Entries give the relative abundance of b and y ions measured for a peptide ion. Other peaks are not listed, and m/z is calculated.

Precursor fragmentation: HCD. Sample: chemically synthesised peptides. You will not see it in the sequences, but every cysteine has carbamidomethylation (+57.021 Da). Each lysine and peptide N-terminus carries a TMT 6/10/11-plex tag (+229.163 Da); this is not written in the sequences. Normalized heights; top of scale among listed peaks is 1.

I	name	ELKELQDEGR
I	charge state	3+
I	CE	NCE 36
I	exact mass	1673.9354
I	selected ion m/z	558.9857
mz	relative abundance	annotation
175.119	0.10	y1
232.140	0.34	y2
359.213	0.08	b1
361.183	0.48	y3
415.281	0.06	b3++
472.297	0.04	b2
476.210	0.02	y4
479.802	0.20	b4++
536.344	0.16	b5++
600.374	0.14	b6++
602.330	0.04	y8++
604.269	0.02	y5
657.887	1.00	b7++
658.872	0.16	y9++
717.353	0.06	y6
722.408	0.34	b8++
750.919	0.18	b9++
846.395	0.02	y7
END

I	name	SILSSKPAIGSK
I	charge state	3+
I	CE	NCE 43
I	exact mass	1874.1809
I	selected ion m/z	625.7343
mz	relative abundance	annotation
317.202	1.00	b1
376.276	0.38	y1
401.255	0.02	y6++
430.286	0.74	b2
463.308	0.23	y2
520.329	0.91	y3
537.850	0.47	b6++
543.370	0.49	b3
579.884	0.08	y7++
586.376	0.07	b7++
621.895	0.31	b8++
623.400	0.07	y8++
630.402	0.30	b4
633.413	0.33	y4
666.916	0.15	y9++
678.437	0.08	b9++
704.450	0.15	y5
706.948	0.04	b10++
717.434	0.13	b5
723.458	0.16	y10++
750.464	0.03	b11++
780.000	0.05	y11++
801.503	0.97	y6
1074.692	0.02	b6
1171.745	0.02	b7
1242.782	0.01	b8
1245.793	0.02	y8
END

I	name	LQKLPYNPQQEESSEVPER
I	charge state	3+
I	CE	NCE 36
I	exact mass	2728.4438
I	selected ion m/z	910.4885
mz	relative abundance	annotation
175.119	0.28	y1
304.162	0.01	y2
343.254	0.17	b1
401.214	0.38	y3
414.789	0.36	b3++
471.331	0.78	b4++
500.283	0.29	y4
519.857	0.07	b5++
601.389	0.31	b6++
629.325	0.05	y5
658.411	1.00	b7++
706.937	0.08	b8++
707.826	0.09	y12++
716.357	0.09	y6
770.966	0.18	b9++
803.389	0.26	y7
828.571	0.23	b3
834.995	0.10	b10++
899.517	0.10	b11++
932.432	0.22	y8
941.655	0.36	b4
964.038	0.05	b12++
1007.554	0.03	b13++
1038.708	0.02	b5
1051.070	0.02	b14++
1061.475	0.26	y9
1115.591	0.06	b15++
1130.076	0.02	y17++
1165.126	0.03	b16++
1189.533	0.30	y10
1194.106	0.04	y18++
1201.771	0.09	b6
1278.173	0.05	b18++
1315.814	0.26	b7
1414.645	0.45	y12
1528.687	0.09	y13
1691.751	0.03	y14
1788.803	0.11	y15
1901.888	0.01	y16
END